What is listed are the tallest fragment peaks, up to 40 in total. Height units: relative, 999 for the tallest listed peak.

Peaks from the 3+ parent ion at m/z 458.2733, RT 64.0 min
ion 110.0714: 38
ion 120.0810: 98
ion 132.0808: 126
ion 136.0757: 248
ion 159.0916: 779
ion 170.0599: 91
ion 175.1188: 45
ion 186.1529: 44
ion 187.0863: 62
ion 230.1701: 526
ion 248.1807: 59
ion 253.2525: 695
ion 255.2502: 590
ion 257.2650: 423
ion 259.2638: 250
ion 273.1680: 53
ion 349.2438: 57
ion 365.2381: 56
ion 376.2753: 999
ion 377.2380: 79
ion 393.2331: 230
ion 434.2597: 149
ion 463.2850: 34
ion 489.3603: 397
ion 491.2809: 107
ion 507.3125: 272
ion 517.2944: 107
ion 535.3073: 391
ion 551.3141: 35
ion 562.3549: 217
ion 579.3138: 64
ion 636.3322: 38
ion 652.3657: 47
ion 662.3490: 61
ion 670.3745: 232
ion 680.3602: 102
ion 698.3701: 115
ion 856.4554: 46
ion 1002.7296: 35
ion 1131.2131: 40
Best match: [TMT6plex]-FGTYWIK[TMT6plex], probability 0.99
Theoretical neutral mass: 1371.7957 Da
Precursor mass error: +1.8 ppm
Intensity explained: 57%
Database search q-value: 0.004
Precursor neutral mass: 1371.798 Da
Peak labels:
ion 110.0714: 38 = unknown
ion 120.0810: 98 = Imm-F
ion 132.0808: 126 = unknown
ion 136.0757: 248 = Imm-Y
ion 159.0916: 779 = Imm-W
ion 170.0599: 91 = unknown
ion 175.1188: 45 = unknown
ion 186.1529: 44 = unknown
ion 187.0863: 62 = unknown
ion 230.1701: 526 = cleaved tag
ion 248.1807: 59 = unknown
ion 253.2525: 695 = unknown
ion 255.2502: 590 = unknown
ion 257.2650: 423 = unknown
ion 259.2638: 250 = unknown
ion 273.1680: 53 = unknown
ion 349.2438: 57 = a1
ion 365.2381: 56 = unknown
ion 376.2753: 999 = y1
ion 377.2380: 79 = b1
ion 393.2331: 230 = unknown
ion 434.2597: 149 = b2
ion 463.2850: 34 = unknown
ion 489.3603: 397 = y2
ion 491.2809: 107 = unknown
ion 507.3125: 272 = a3
ion 517.2944: 107 = b3-18
ion 535.3073: 391 = b3
ion 551.3141: 35 = unknown
ion 562.3549: 217 = unknown
ion 579.3138: 64 = unknown
ion 636.3322: 38 = unknown
ion 652.3657: 47 = unknown
ion 662.3490: 61 = unknown
ion 670.3745: 232 = a4
ion 680.3602: 102 = b4-18
ion 698.3701: 115 = b4
ion 856.4554: 46 = unknown
ion 1002.7296: 35 = unknown
ion 1131.2131: 40 = unknown

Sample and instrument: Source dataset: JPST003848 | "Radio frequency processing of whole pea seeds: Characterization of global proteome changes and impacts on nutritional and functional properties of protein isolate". The sample material stems from Lathyrus oleraceus subsp. oleraceus. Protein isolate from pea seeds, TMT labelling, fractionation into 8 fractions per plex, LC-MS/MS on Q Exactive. Proteolytic enzyme: trypsin. Note that the instrument was Q Exactive.